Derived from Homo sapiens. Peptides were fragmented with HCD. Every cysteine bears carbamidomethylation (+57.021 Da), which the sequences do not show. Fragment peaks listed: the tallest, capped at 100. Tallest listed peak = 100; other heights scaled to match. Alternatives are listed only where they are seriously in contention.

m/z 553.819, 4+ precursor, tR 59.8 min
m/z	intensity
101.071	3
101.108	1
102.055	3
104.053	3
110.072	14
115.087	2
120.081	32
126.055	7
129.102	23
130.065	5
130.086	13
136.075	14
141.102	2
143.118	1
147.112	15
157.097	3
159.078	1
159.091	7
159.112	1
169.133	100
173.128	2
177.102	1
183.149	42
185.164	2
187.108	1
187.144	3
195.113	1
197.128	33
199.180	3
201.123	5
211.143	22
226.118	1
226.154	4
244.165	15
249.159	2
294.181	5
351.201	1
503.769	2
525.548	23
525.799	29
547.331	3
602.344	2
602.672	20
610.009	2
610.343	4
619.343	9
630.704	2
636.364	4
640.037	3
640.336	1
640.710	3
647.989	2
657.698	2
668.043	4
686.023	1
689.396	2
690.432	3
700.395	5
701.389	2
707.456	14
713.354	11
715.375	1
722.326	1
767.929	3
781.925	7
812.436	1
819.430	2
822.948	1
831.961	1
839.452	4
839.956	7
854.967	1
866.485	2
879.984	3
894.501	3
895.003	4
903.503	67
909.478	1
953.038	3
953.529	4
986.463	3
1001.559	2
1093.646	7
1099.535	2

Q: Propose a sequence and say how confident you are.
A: LPPVPSSRLGDSWLPRPIPK
Confidence in the match: 99%

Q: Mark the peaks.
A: immonium K = 101.108; y1-H2O = 129.102; y1-NH3 = 130.086; y1 = 147.112; immonium W = 159.091; a2 = 183.149; b2 = 211.143; y2-H2O = 226.154; y2 = 244.165; int. PPV = 294.181; y19++++ = 525.548; y19++++ isotope = 525.799; y9++ = 547.331; y16+++ = 602.672; b17+++ = 619.343; y18+++ = 668.043; b19+++ = 689.396; y6-NH3 = 690.432; y19+++ = 700.395; y6 = 707.456; y15++ = 854.967; b16++ = 879.984; y16-H2O++ = 894.501; y16-H2O++ isotope = 895.003; y16++ = 903.503; y17++ = 953.038; y18++ = 1001.559; y9 = 1093.646